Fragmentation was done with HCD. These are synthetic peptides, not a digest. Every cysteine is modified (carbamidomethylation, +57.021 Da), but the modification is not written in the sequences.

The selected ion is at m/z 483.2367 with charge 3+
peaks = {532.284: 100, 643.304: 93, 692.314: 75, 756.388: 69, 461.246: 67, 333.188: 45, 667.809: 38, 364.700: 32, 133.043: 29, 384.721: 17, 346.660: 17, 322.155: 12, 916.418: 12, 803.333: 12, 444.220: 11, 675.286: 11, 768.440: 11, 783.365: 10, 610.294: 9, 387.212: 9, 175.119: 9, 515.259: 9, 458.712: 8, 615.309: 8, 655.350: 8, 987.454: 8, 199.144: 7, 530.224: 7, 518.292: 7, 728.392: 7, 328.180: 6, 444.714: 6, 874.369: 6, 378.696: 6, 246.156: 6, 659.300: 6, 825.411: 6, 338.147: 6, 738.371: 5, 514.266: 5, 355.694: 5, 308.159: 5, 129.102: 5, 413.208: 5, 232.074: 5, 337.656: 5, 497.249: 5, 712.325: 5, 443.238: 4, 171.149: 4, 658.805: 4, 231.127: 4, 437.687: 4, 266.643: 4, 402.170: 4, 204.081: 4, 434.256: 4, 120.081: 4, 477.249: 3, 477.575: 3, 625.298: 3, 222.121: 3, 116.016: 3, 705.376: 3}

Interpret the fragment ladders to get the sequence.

Precursor neutral mass is 1446.688 Da (m/z 483.2367, charge state 3+).

y ions, from the C-terminus, starting at water plus a proton (19.018):
y1 175.119: +156.101 = R
y2 246.156: +71.037 = A
y3 333.188: +87.032 = S
y4 461.246: +128.058 = Q
y5 532.284: +71.038 = A
y6 692.314: +160.030 = C(+57.02)
Mass difference, last y ion to MH+: 755.38 = a gap, left open

b series, reading in from the N-terminus, initial value a proton (1.007):
b(n) 514.266: +513.259 = a gap, left open
b(n) 643.304: +129.038 = E
b(n) 756.388: +113.084 = L/I
b(n) 916.418: +160.030 = C(+57.02)
b(n) 987.454: +71.036 = A

Result: [gap 513.259]ELCAQSAR, incomplete where a mass is shown. L stands for leucine or isoleucine, which have the same mass.

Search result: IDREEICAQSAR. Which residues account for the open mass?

513.259 = IDRE (calculated 513.255)
Whole peptide: calculated 1446.689 Da, measured 1446.688.

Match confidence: 99%
Ion assignments: imm. C(cam) at 133.043, y1 at 175.119, internal CA-CO at 204.081, y4-H2O²⁺ at 222.121, y4²⁺ at 231.127, internal CA at 232.074, y2 at 246.156, y5²⁺ at 266.643, b5²⁺ at 322.155, y3 at 333.188, y6-H2O²⁺ at 337.656, y6-NH3²⁺ at 338.147, y6²⁺ at 346.660, b6²⁺ at 378.696, y4-H2O at 443.238, y4-NH3 at 444.220, b7²⁺ at 458.712, y4 at 461.246, b4 at 514.266, y5-NH3 at 515.259, y5 at 532.284, y10²⁺ at 610.294, a5 at 615.309, b5-H2O at 625.298, b5 at 643.304, y11-H2O²⁺ at 658.805, y11-NH3²⁺ at 659.300, y11²⁺ at 667.809, y6-NH3 at 675.286, y6 at 692.314, a6 at 728.392, b6-H2O at 738.371, b6 at 756.388, b7 at 916.418, b8 at 987.454